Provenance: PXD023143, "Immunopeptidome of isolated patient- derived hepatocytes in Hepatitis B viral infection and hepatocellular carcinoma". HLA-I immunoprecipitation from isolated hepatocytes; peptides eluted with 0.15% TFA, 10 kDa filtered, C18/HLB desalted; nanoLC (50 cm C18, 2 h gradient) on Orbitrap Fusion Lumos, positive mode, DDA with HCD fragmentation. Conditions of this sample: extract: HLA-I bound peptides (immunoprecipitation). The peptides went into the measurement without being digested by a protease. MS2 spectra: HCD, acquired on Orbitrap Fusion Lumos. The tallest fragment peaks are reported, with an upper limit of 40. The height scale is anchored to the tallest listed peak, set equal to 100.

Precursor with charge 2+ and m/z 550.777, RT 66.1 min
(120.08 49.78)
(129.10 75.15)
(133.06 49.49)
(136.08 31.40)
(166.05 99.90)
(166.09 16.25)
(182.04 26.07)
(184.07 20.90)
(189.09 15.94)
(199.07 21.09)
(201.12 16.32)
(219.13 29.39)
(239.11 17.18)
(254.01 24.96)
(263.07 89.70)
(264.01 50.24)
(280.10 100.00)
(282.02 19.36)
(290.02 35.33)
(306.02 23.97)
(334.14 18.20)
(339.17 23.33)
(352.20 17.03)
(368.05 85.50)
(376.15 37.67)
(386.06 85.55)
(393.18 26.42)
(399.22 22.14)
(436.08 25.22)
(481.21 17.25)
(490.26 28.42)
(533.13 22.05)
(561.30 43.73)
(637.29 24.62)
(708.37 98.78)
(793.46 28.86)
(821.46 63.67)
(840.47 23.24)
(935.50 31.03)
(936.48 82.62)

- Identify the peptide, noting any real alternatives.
  KVFDAFLNM(+15.99)
Chance of being right: 99%

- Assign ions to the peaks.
  280.10 -> y(2), 166.05 -> y(1), 708.37 -> b(6), 263.07 -> y(2)-NH3, 821.46 -> b(7), 120.08 -> Imm-F, 561.30 -> b(5), 376.15 -> y(3)-NH3, 935.50 -> b(8), 793.46 -> a(7), 490.26 -> b(4), 393.18 -> y(3), 334.14 -> int(FDA), 481.21 -> int(FDAF)

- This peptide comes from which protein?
  Phosphatidylinositol 4-kinase alpha (PI4KA, P42356), residues 942 to 950.